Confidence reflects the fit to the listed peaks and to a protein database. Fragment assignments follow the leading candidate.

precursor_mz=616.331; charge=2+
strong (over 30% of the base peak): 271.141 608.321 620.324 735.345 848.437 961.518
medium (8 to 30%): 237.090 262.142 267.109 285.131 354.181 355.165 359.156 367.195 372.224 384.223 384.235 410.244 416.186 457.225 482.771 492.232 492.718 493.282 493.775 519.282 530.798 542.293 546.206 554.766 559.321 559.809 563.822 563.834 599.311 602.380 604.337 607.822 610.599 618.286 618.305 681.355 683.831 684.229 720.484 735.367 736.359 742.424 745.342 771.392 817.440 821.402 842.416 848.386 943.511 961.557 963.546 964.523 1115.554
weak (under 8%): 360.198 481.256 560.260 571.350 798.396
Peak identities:
- 262.142: y2 +DK
- 519.282: y4 +EK
- 620.324: y5 +T
- 735.345: y6 +D
- 848.437: y7 +I
- 961.518: y8 +L
- 481.256: y8^2
- 530.798: y9^2 +V
- 271.141: b3 +NGV
- 384.223: b4 +L
- 842.416: b8
- 372.224: y3-H2O
- 943.511: y8-H2O
- 367.195: b4-NH3
- 607.822: p-NH3^2
Peptide call: NGVLIDTEKDK
Confidence: secure, 99%
Also possible: none
PTMs: none
Molecular formula: C52H90N14O20
Calculated monoisotopic mass: 1230.6456 Da
Backbone bonds with an ion: 8 of 10
Observed mass: 1230.647 Da
Residues whose order the peaks leave open: N1-G2, D10-K11

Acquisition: The sample is from Adineta vaga. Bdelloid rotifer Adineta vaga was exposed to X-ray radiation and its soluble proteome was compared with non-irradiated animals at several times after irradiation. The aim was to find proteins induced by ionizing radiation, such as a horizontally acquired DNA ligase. Recorded for this sample: material: whole animal soluble protein extract. Digestion of the proteins employed trypsin. The spectra were recorded on timsTOF Pro.